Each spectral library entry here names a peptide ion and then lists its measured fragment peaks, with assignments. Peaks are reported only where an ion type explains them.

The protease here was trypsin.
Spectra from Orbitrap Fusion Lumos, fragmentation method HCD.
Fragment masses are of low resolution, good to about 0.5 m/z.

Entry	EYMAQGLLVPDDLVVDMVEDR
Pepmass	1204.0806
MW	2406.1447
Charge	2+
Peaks
1786.14 = 10 [y16 iso1], 1785.01 = 11 [y16], 1615.91 = 9 [y14 iso1], 1614.90 = 19 [y14], 1502.83 = 22 [y13 iso1], 1501.91 = 29 [y13], 1483.84 = 3 [y13-H2O], 1403.69 = 60 [y12 iso1]
1402.71 = 100 [y12], 1190.70 = 7 [y10], 1076.67 = 4 [y9 iso1], 1075.65 = 5 [y9], 962.52 = 4 [y8], 906.49 = 5 [b8], 863.46 = 5 [y7], 794.49 = 4 [b7 iso1]
793.37 = 9 [b7], 775.34 = 9 [b7-H2O], 764.40 = 5 [y6], 662.27 = 12 [b6-H2O], 649.37 = 14 [y5], 477.32 = 4 [b4-H2O], 406.32 = 5 [b3-H2O], 175.21 = 4 [y1]
END
Est. probability: 0.99

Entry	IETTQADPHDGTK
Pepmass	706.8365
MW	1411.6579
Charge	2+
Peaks
1299.66 = 3 [y12], 1171.59 = 14 [y11 iso1], 1170.56 = 28 [y11], 1152.59 = 4 [y11-H2O], 1108.59 = 3 [b10], 1070.47 = 11 [y10 iso1], 1069.52 = 14 [y10], 1051.45 = 2 [y10-H2O]
969.46 = 7 [y9 iso1], 968.50 = 15 [y9], 952.44 = 4 [y9-NH3 iso1], 951.46 = 13 [y9-NH3], 950.51 = 3 [y9-H2O], 841.38 = 11 [y8 iso1], 840.41 = 31 [y8], 822.44 = 3 [y8-H2O]
770.32 = 6 [y7 iso1], 769.40 = 13 [y7], 759.37 = 2 [b7], 751.38 = 3 [y7-H2O], 741.38 = 2 [b7-H2O], 655.36 = 26 [y6 iso1], 654.38 = 100 [y6], 636.34 = 9 [y6-H2O]
626.42 = 2 [b6-H2O], 586.04 = 11 [y11^2+], 558.41 = 2 [y5 iso1], 557.29 = 6 [y5], 485.00 = 9 [y9^2+], 427.23 = 5 [b4-H2O], 421.26 = 3 [y4 iso1], 420.23 = 10 [y4]
402.24 = 5 [y4-H2O], 344.22 = 9 [b3], 326.20 = 4 [b3-H2O], 305.21 = 15 [y3], 243.10 = 27 [b2], 230.13 = 5 [y2-H2O], 215.19 = 17 [a2]
END
Est. probability: 0.99

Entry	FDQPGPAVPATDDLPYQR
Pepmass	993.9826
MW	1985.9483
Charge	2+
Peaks
1597.85 = 12 [y15 iso1], 1596.89 = 13 [y15], 1500.82 = 5 [y14 iso1], 1499.85 = 6 [y14], 1443.83 = 8 [y13 iso1], 1442.84 = 10 [y13], 1275.71 = 6 [y11 iso1], 1274.74 = 8 [y11]
1176.59 = 63 [y10 iso1], 1175.76 = 100 [y10], 1159.66 = 1 [y10-NH3 iso1], 1158.68 = 3 [y10-NH3], 1079.64 = 1 [y9 iso1], 1078.65 = 2 [y9], 1008.64 = 2 [y8 iso1], 1007.63 = 3 [y8]
906.58 = 2 [y7], 813.53 = 2 [b8 iso1], 812.52 = 4 [b8], 799.03 = 6 [y15^2+], 792.55 = 3 [y6 iso1], 791.57 = 7 [y6], 722.27 = 2 [y13^2+], 677.53 = 6 [y5 iso1]
676.52 = 18 [y5], 588.59 = 3 [y10^2+], 564.41 = 3 [y4 iso1], 563.45 = 9 [y4], 546.40 = 2 [y4-NH3], 392.30 = 1 [b3 iso1], 391.32 = 4 [b3], 263.19 = 2 [b2]
175.21 = 1 [y1]
END
Est. probability: 0.99

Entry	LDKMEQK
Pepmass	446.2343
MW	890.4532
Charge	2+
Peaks
779.43 = 46 [y6 iso1], 778.45 = 100 [y6], 762.37 = 8 [y6-NH3 iso1], 761.39 = 18 [y6-NH3], 760.39 = 10 [y6-H2O], 745.37 = 7 [b6], 728.35 = 3 [b6-NH3], 727.34 = 3 [b6-H2O]
664.36 = 23 [y5 iso1], 663.42 = 70 [y5], 647.38 = 4 [y5-NH3 iso1], 646.38 = 11 [y5-NH3], 645.39 = 7 [y5-H2O], 618.36 = 6 [b5 iso1], 617.32 = 16 [b5], 599.30 = 5 [b5-H2O]
536.29 = 18 [y4 iso1], 535.27 = 64 [y4], 518.28 = 6 [y4-NH3], 517.32 = 5 [y4-H2O], 489.26 = 4 [b4 iso1], 488.33 = 12 [b4], 437.53 = 18 [parent-H2O^2+], 404.26 = 13 [y3]
389.72 = 63 [y6^2+], 386.26 = 13 [y3-H2O], 357.20 = 8 [b3], 339.22 = 5 [b3-H2O], 332.37 = 39 [y5^2+], 275.20 = 22 [y2], 258.13 = 29 [y2-NH3], 257.16 = 14 [y2-H2O]
229.12 = 13 [b2], 201.12 = 22 [a2]
END
Est. probability: 0.99